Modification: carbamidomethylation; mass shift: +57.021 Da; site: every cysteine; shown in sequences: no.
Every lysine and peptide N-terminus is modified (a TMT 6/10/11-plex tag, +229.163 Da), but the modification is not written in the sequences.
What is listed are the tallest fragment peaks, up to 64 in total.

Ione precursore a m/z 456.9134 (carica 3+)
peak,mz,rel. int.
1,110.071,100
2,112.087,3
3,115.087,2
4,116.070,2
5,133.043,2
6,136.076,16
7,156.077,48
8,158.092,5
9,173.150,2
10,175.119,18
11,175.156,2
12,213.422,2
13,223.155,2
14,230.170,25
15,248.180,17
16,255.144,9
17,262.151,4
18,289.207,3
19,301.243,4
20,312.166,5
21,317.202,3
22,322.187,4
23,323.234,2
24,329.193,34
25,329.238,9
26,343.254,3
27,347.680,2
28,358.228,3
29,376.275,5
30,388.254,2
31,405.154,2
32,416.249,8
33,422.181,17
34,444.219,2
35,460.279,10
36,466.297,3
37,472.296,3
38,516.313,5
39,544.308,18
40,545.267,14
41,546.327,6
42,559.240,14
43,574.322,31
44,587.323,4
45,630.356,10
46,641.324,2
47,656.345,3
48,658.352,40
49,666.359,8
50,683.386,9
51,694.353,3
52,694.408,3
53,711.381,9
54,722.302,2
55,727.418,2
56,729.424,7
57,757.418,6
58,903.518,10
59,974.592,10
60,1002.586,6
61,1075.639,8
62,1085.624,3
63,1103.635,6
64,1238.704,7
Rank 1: VMNHITDGPR
Reliability: 99%
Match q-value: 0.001
Precursor neutral mass: 1367.718 Da
Order taken from the database: G8-P9
Peak assignments: {"110.071": "imm H", "658.352": "y6", "329.193": "y3", "574.322": "b3", "230.170": "cleaved tag", "175.119": "y1", "545.267": "y5", "460.279": "b2", "683.386": "a4", "329.238": "b1", "711.381": "b4", "255.144": "y2-NH3", "546.327": "a3", "158.092": "y1-NH3", "312.166": "y3-NH3", "301.243": "a1", "112.087": "imm R-NH3", "694.353": "b4-NH3", "347.680": "b4-NH3++", "641.324": "y6-NH3", "444.219": "y4"}

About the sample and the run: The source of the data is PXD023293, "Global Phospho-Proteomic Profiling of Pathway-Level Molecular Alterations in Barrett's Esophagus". Material from Homo sapiens was analysed. The sample: material: esophageal biopsy; multiplexed: Barrett's esophagus, paired adjacent normal and non-Barrett's control biopsies. Protein digestion was performed with trypsin. The measurements were made on Q Exactive HF-X. Peaks come from MaxQuant's processed lists, in which most multiply charged fragments are given as 1+.